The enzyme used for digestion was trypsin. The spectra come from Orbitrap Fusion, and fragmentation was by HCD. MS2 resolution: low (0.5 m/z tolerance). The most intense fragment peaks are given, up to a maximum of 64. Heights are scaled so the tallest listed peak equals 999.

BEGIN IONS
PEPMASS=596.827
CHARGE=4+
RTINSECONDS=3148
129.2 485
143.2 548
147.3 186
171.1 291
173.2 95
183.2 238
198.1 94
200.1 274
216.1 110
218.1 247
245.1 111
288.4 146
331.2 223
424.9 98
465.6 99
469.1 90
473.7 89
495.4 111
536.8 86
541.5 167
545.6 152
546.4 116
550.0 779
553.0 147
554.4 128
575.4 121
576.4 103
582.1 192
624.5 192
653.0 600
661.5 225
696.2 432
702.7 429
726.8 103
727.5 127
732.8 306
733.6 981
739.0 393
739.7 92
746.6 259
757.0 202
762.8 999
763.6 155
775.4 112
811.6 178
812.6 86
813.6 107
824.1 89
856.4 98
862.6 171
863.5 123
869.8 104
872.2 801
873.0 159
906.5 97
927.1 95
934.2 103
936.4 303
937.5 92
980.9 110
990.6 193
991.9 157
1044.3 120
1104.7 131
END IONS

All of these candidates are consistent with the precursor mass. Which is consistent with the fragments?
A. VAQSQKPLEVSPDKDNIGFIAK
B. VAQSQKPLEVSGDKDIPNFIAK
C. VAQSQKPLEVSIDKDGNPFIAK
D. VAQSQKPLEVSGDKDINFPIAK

C
Tally of matched b and y ions: 18 for A, 16 for B, 21 for C and 18 for D.

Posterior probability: 0.99
Peak identities:
mz,ion
762.8,b(14)++ or y(21)+++
872.2,y(16)++
653.0,y(12)++
143.2,a(2)
129.2,y(1)-H2O
696.2,y(19)+++
702.7,y(13)++
739.0,y(20)+++
936.4,y(17)++
171.1,b(2)
200.1,y(2)-H2O
218.1,y(2)
331.2,y(3)
624.5,y(17)+++ or b(6)-H2O
147.3,y(1)
553.0,y(10)++
288.4,y(5)++
1104.7,y(10)
575.4,y(5)
495.4,y(9)++